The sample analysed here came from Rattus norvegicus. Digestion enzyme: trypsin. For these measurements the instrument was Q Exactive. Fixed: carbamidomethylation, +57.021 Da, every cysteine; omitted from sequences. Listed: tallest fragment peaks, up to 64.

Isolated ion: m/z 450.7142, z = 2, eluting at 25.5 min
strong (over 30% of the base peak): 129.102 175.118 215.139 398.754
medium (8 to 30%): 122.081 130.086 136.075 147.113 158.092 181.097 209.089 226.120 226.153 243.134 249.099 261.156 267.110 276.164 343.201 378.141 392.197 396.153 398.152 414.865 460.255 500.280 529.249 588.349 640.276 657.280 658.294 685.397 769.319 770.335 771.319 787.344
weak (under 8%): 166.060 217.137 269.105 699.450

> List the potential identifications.
LEEHMNK [0.99]

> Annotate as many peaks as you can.
y1-H2O+ = 129.10 | y1-NH3+ = 130.09 | y1+ = 147.11 | a2+ = 215.14 | b2+ = 243.13 | y2+ = 261.16 | internal EEH-H2O = 378.14 | y3+ = 392.20 | internal EEH = 396.15 | internal EHM = 398.15 | b5+ = 640.28 | y5+ = 658.29 | y6+ = 787.34

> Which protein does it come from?
Dystrophin (Dmd, P11530), residues 1044 to 1050.

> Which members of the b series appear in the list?
b2 and b5.

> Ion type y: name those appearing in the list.
y1, y2, y3, y5 and y6.

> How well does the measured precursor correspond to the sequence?
The calculated value is m/z 450.7158, and the resulting error is -3.6 ppm.